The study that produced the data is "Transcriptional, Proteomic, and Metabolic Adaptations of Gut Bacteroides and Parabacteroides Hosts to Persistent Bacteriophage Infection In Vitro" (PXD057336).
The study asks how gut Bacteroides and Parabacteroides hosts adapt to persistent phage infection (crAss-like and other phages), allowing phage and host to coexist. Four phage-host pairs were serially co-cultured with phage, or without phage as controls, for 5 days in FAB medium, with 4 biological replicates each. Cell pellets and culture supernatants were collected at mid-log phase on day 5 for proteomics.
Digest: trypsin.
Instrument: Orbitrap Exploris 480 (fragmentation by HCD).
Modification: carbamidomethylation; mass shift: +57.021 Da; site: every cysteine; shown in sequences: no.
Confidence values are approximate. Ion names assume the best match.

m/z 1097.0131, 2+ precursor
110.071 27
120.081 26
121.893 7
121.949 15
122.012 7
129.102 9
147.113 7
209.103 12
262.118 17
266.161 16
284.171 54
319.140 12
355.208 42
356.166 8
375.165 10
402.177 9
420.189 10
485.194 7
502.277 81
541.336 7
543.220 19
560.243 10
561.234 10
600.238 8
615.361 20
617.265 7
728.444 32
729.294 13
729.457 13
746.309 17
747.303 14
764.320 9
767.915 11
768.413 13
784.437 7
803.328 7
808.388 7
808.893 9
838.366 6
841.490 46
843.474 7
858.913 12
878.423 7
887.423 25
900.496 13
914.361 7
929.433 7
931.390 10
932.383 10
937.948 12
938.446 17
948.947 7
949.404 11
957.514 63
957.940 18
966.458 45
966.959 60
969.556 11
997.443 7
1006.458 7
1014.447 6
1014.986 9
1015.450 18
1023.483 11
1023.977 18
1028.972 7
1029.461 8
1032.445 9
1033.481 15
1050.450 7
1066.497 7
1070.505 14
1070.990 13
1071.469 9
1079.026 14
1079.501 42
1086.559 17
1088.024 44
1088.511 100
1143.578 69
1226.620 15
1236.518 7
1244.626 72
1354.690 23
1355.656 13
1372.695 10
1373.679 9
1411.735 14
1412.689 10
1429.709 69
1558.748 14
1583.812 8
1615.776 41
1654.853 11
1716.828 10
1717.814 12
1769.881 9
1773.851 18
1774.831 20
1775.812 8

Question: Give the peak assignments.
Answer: 147.113 y1, 284.171 y2, 355.208 y3, 502.277 y4, 615.361 y5, 728.444 y6, 843.474 y7, 900.496 y8, 957.514 y9, 1086.559 y10, 1143.578 y11, 1244.626 y12, 1372.695 y13, 1429.709 y14, 1558.748 y15, 1615.776 y16, 808.388 y16++, 1716.828 y17, 858.913 y17++, 1773.851 y18, 887.423 y18++, 937.948 y19++, 966.458 y20++, 1023.483 y21++, 262.118 b2, 319.140 b3, 420.189 b4, 764.320 b8, 949.404 b10, 1050.450 b11, 1236.518 b13, 129.102 y1-H2O, 266.161 y2-H2O, 1226.620 y12-H2O, 1355.656 y13-NH3, 1412.689 y14-NH3, 878.423 y18-H2O++, 929.433 y19-NH3++, 957.940 y20-NH3++, 402.177 b4-H2O, 560.243 b6-H2O, 561.234 b6-NH3, 617.265 b7-H2O, 746.309 b8-H2O, 803.328 b9-H2O, 931.390 b10-H2O, 932.383 b10-NH3, 1032.445 b11-H2O, 1015.450 b21-NH3++, 1088.511 parent-NH3++, 209.103 internal-AH, 110.071 imm(H), 120.081 imm(F), 808.893 y16++ isotope, 938.446 y19++ isotope, 966.959 y20++ isotope, 1023.977 y21++ isotope

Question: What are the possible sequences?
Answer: FNGTGTGEGQTGEGGDLIFAHK
Match confidence: 99%
Not ruled out: none close

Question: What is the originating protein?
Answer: DUF1080 domain-containing protein (DW712_22005, A0A414L092, Bacteroides intestinalis), residues 96 to 117; it is shared, with other genes numbering 1.

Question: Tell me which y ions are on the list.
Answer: y1, y2, y3, y4, y5, y6, y7, y8, y9, y10, y11, y12, y13, y14, y15, y16, y17, y18, y19, y20 and y21.